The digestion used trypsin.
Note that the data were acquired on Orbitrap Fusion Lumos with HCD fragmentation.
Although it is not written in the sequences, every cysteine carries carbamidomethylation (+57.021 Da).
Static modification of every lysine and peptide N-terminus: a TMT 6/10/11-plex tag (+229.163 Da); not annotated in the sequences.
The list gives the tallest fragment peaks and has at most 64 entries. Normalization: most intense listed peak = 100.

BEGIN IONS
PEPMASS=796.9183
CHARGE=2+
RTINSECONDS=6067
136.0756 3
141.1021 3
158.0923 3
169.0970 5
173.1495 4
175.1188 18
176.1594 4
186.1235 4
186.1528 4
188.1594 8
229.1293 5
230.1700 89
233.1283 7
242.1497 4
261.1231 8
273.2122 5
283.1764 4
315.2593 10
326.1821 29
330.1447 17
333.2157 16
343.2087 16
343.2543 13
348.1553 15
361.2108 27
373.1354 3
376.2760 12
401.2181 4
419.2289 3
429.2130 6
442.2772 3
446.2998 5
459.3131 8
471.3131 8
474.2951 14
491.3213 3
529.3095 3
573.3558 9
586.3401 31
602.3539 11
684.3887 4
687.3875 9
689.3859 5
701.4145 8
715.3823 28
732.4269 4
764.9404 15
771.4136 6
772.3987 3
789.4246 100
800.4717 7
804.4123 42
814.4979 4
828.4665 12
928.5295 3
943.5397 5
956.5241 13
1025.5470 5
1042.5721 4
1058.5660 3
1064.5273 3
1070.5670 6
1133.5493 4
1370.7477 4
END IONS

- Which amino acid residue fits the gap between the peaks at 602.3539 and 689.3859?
  The gap amounts to 87.0320; the matching residue is serine (S) at residue mass 87.0320.

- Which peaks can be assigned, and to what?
  * 136.0756 = immonium Y
* 141.1021 = int. PA-CO
* 158.0923 = y1-NH3
* 169.0970 = int. PA
* 175.1188 = y1
* 229.1293 = y2-NH3
* 230.1700 = whole tag
* 233.1283 = int. PY-CO
* 242.1497 = int. LQ
* 261.1231 = int. PY
* 326.1821 = y3-NH3
* 330.1447 = int. PYS-H2O
* 333.2157 = a1
* 343.2087 = y3
* 348.1553 = int. PYS
* 361.2108 = b1
* 442.2772 = y4
* 446.2998 = a2
* 474.2951 = b2
* 529.3095 = y5
* 602.3539 = b3
* 689.3859 = b4
* 771.4136 = y7-H2O
* 772.3987 = y7-NH3
* 789.4246 = y7
* 804.4123 = b5
* 1064.5273 = b7
* 1133.5493 = b8-H2O

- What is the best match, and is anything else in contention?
  MLQSDPYSVPAR
Probability correct: 0.99
Not ruled out: nothing close

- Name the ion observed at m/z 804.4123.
  The ion b5 accounts for m/z 804.4123: the first 5 residues (MLQSD), charge 1+.

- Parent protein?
  Vinculin (VCL, P26234), residues 94 to 105 (shared; other genes: 4).

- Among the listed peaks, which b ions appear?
  b1, b2, b3, b4, b5 and b7.